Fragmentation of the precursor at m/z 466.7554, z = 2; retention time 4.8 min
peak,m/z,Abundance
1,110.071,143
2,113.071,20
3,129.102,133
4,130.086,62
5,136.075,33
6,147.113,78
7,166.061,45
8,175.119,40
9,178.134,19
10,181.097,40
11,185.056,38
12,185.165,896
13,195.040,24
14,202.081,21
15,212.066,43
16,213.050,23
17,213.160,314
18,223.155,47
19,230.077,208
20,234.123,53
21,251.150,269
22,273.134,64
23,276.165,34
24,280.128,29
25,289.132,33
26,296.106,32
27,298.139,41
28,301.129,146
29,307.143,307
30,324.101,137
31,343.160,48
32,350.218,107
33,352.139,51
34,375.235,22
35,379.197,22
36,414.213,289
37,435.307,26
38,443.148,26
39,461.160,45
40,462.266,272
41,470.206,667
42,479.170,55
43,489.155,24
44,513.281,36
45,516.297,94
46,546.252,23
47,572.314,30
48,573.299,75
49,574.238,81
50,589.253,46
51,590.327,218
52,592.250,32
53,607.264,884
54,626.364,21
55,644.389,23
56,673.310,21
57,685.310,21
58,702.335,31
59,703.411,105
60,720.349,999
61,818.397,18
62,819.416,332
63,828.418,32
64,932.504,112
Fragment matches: y5 at 720.349 | a2 at 185.165 | y4 at 607.264 | y3 at 470.206 | y6 at 819.416 | b2 at 213.160 | y2 at 307.143 | int LHY at 414.213 | int LH at 251.150 | int HY at 301.129 | Imm-H at 110.071 | int YC[+57.0215] at 324.101 | y1-18 at 129.102 | prec at 932.504 | int VLH at 350.218 | y1 at 147.113 | int HY-28 at 273.134 | y1-17 at 130.086 | int LH-28 at 223.155 | y4-18 at 589.253 | int HYC[+57.0215] at 461.160 | int VLHY at 513.281 | y2-18 at 289.132 | Imm-Y at 136.075 | int YC[+57.0215]-28 at 296.106 | b5 at 626.364
Proposed peptide: LVLHYC[+57.0215]K, probability 99%
PTMs: carbamidomethylation on C6; Formula: C43H69N11O10S; Calculated mass: 931.4950 Da; Precursor mass error: +1.4 ppm; Cleavages seen: 6 of 6; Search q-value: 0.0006; Stretches of unproven order: none

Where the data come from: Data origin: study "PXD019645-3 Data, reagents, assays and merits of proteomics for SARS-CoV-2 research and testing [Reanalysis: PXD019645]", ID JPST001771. Recorded for this sample: material: cells. The protein sample was treated with trypsin for digestion. The measurements were made on Orbitrap Fusion Lumos.